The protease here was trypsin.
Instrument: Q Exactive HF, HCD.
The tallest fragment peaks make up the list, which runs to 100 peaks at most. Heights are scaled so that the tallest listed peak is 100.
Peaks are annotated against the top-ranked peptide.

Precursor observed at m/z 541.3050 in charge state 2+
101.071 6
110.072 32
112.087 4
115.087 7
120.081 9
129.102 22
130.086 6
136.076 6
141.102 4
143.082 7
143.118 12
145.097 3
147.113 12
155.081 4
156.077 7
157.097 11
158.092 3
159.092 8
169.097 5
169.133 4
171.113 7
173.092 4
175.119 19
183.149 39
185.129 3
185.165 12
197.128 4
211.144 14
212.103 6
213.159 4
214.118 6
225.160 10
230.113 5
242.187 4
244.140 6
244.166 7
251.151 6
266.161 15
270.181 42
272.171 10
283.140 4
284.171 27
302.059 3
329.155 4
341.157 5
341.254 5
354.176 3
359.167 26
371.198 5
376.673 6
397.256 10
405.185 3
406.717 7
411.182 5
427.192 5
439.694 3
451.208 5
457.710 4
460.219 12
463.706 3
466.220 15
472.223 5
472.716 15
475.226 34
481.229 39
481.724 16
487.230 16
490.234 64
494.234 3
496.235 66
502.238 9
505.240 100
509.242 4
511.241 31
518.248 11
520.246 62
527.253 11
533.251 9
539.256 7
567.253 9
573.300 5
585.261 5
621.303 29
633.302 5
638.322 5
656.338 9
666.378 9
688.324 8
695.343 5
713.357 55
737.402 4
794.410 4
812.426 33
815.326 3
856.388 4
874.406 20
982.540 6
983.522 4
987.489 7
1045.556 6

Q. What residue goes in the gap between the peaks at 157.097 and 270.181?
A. Gap: 113.084 | Match: leucine or isoleucine (L/I) | Residue mass: 113.084

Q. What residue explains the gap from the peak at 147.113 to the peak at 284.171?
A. Delta = 137.058; match: histidine (H) (residue mass 137.059).

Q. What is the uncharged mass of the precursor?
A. 1080.595 Da, from (m/z − 1.00728) × 2.

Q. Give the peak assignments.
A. 110.07 imm(H), 129.10 a2, 130.09 y1-NH3, 147.11 y1, 157.10 b2, 214.12 internal VGG, 242.19 a3, 266.16 y2-H2O, 270.18 b3, 284.17 y2, 397.26 y3, 406.72 y8^2, 638.32 y6-H2O, 656.34 y6, 695.34 y7-H2O, 713.36 y7, 794.41 y8-H2O, 812.43 y8, 982.54 y10

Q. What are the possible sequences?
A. VGIVGGSDLHK
ID confidence: 0.99

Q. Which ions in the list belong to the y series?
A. y1, y2, y3, y6, y7, y8 and y10.

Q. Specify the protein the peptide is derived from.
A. Phosphomannomutase (CHLRE_14g626900v5, A0A2K3CYC9), residues 40 to 50.